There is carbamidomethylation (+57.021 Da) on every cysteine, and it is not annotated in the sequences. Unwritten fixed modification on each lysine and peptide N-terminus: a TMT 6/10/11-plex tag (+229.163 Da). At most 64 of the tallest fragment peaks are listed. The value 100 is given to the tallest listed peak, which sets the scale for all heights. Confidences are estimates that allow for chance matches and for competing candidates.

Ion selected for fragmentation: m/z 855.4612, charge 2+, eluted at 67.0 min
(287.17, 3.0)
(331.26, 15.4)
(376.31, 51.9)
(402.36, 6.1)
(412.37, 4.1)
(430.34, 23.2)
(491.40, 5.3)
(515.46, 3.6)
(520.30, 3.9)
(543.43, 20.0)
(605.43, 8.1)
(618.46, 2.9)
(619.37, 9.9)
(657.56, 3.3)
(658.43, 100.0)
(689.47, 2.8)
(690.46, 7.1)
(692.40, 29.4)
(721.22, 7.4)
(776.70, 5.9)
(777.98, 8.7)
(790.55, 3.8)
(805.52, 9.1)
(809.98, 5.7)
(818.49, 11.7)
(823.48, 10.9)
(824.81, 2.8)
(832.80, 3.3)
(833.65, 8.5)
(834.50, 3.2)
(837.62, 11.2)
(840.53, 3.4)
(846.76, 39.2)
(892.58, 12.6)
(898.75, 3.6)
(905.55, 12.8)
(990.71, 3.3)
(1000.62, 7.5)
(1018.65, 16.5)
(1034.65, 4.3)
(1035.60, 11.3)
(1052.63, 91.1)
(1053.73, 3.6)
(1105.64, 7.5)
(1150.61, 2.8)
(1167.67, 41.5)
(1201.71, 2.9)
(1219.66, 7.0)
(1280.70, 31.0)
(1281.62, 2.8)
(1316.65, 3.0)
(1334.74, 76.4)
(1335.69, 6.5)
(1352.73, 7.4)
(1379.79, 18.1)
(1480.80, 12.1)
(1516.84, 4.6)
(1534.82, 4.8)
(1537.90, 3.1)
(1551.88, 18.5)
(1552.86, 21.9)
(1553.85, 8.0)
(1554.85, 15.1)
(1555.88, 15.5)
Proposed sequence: TVIDCSISNDK (confidence 0.99)
Modified residues: only the fixed ones
Formula: C66[13C]8H126N16[15N]2O25S
Precursor mass error: +0.4 ppm
Bond coverage: 10 of 10
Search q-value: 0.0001
Species: Homo sapiens
Observed mass: 1708.908 Da
Stretches of unproven order: none
Explained peaks:
(287.17, 3.0) "unassigned"
(331.26, 15.4) "b1"
(376.31, 51.9) "y1"
(402.36, 6.1) "a2"
(412.37, 4.1) "b2-H2O"
(430.34, 23.2) "b2"
(491.40, 5.3) "y2"
(515.46, 3.6) "a3"
(520.30, 3.9) "unassigned"
(543.43, 20.0) "b3"
(605.43, 8.1) "y3"
(618.46, 2.9) "unassigned"
(619.37, 9.9) "unassigned"
(657.56, 3.3) "unassigned"
(658.43, 100.0) "b4"
(689.47, 2.8) "unassigned"
(690.46, 7.1) "y10++"
(692.40, 29.4) "y4"
(721.22, 7.4) "unassigned"
(776.70, 5.9) "unassigned"
(777.98, 8.7) "unassigned"
(790.55, 3.8) "a5"
(805.52, 9.1) "y5"
(809.98, 5.7) "unassigned"
(818.49, 11.7) "b5"
(823.48, 10.9) "unassigned"
(824.81, 2.8) "unassigned"
(832.80, 3.3) "unassigned"
(833.65, 8.5) "unassigned"
(834.50, 3.2) "unassigned"
(837.62, 11.2) "unassigned"
(840.53, 3.4) "unassigned"
(846.76, 39.2) "precursor-H2O++"
(892.58, 12.6) "y6"
(898.75, 3.6) "unassigned"
(905.55, 12.8) "b6"
(990.71, 3.3) "unassigned"
(1000.62, 7.5) "b7-H2O"
(1018.65, 16.5) "b7"
(1034.65, 4.3) "y7-H2O"
(1035.60, 11.3) "y7-NH3"
(1052.63, 91.1) "y7"
(1053.73, 3.6) "y7 M+1"
(1105.64, 7.5) "b8"
(1150.61, 2.8) "y8-NH3"
(1167.67, 41.5) "y8"
(1201.71, 2.9) "b9-H2O"
(1219.66, 7.0) "b9"
(1280.70, 31.0) "y9"
(1281.62, 2.8) "y9 M+1"
(1316.65, 3.0) "b10-H2O"
(1334.74, 76.4) "b10"
(1335.69, 6.5) "b10 M+1"
(1352.73, 7.4) "unassigned"
(1379.79, 18.1) "y10"
(1480.80, 12.1) "unassigned"
(1516.84, 4.6) "unassigned"
(1534.82, 4.8) "unassigned"
(1537.90, 3.1) "unassigned"
(1551.88, 18.5) "unassigned"
(1552.86, 21.9) "unassigned"
(1553.85, 8.0) "unassigned"
(1554.85, 15.1) "unassigned"
(1555.88, 15.5) "unassigned"

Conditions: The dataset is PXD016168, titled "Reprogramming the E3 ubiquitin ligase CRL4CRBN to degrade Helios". The sample derives from Homo sapiens. Sample details: run type: fraction series; strain: Jurkat; material: cells; health: T-cell acute lymphoblastic leukemia cell line; time: 4 hours; tmt channels: vehicle (DMSO) x3, ALV1 1 µM, ALV2 1 µM; fraction: 14. Cleavage enzyme: trypsin. These are CID spectra acquired on Orbitrap Fusion Lumos. Fragment m/z values are accurate only to about 0.5.